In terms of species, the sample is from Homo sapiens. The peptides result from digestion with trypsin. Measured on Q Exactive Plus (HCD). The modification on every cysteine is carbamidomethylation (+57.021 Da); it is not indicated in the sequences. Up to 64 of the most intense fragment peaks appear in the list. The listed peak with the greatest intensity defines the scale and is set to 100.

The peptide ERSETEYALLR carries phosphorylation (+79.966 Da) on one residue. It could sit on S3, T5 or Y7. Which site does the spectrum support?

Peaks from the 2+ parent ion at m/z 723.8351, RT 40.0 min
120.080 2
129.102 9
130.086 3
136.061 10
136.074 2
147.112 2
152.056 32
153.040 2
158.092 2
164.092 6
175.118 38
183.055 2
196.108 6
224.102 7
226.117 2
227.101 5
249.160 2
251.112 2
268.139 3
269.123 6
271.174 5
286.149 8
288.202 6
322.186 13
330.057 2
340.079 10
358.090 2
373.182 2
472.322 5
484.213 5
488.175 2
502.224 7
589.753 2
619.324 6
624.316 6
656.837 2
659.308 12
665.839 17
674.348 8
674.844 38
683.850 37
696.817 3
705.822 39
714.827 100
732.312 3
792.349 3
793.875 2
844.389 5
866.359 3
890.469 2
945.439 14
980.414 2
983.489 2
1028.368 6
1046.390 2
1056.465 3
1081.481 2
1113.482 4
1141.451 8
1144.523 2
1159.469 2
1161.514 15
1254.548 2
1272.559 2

With the modification on Y7 there is a fit to b6 at 732.312 and y6 at 844.389; with it on T5 there is not. A modification at Y7 accounts for b4 at 502.224, y6 at 844.389 and y7 at 945.439, whereas one at S3 does not. Site assignment: Y7 (ERSETEY(+79.97)ALLR).

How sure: 99%
Identified fragments: 136.074 [Y immonium]; 158.092 [y1-NH3]; 175.118 [y1]; 268.139 [b2-H2O]; 269.123 [b2-NH3]; 271.174 [y2-NH3]; 286.149 [b2]; 288.202 [y2]; 373.182 [b3]; 472.322 [y4]; 484.213 [b4-H2O]; 488.175 [b7 2+]; 502.224 [b4]; 659.308 [y10 2+]; 674.844 [p-H3PO4 2+]; 714.827 [p-H2O 2+]; 732.312 [b6]; 844.389 [y6]; 945.439 [y7]; 1028.368 [b8-H2O]; 1056.465 [y8-H2O]; 1141.451 [b9-H2O]; 1159.469 [b9]; 1161.514 [y9]; 1254.548 [b10-H2O]